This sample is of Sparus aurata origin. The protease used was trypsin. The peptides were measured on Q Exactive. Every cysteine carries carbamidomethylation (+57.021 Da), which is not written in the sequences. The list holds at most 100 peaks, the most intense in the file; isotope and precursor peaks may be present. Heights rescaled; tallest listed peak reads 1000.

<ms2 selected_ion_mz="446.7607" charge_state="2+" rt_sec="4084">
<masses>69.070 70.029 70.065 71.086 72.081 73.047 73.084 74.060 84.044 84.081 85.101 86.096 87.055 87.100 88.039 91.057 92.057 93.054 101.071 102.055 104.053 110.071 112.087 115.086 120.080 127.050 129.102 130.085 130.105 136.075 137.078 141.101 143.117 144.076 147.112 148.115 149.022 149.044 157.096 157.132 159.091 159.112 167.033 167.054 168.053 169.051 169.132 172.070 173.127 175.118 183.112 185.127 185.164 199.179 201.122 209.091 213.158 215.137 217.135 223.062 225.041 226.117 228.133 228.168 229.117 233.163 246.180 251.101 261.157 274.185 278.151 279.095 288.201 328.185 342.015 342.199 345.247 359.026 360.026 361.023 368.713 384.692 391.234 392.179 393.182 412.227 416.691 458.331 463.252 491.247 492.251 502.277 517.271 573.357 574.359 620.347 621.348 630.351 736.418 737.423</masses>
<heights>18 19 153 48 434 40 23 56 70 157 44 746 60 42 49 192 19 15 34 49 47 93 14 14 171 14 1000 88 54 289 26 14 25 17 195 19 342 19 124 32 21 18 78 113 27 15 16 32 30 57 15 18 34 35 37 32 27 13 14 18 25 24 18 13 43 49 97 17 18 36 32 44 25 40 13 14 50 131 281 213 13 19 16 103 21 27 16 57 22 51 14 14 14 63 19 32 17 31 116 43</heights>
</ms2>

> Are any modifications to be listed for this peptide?
The answer is no.

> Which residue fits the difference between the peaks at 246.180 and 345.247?
Between the peaks lies a gap of 99.067, matching valine (V), for which the residue mass is 99.068.

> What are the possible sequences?
GVYDIVVK
ID confidence: 0.99

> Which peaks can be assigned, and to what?
147.112  y1
246.180  y2
345.247  y3
458.331  y4
573.357  y5
736.418  y6
368.713  y6^2+
157.096  b2
130.085  y1-NH3
228.168  y2-H2O
129.102  a2
185.164  IV-CO internal
201.122  DI-CO internal
213.158  IV internal
229.117  DI internal
251.101  YD-CO internal
279.095  YD internal
328.185  DIV internal
392.179  YDI internal
491.247  VYDI internal
72.081  immonium V
84.081  immonium K-NH3
86.096  immonium L/I
88.039  immonium D
136.075  immonium Y
73.084  immonium V iso1
87.100  immonium L/I iso1
130.105  a2 iso1
137.078  immonium Y iso1
148.115  y1 iso1
393.182  YDI internal iso1
492.251  VYDI internal iso1
574.359  y5 iso1
737.423  y6 iso1

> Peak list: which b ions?
b2.

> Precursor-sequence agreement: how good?
The calculated m/z equals 446.7606; accordingly, the error equals +0.3 ppm.

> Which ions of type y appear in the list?
y1, y2, y3, y4, y5 and y6.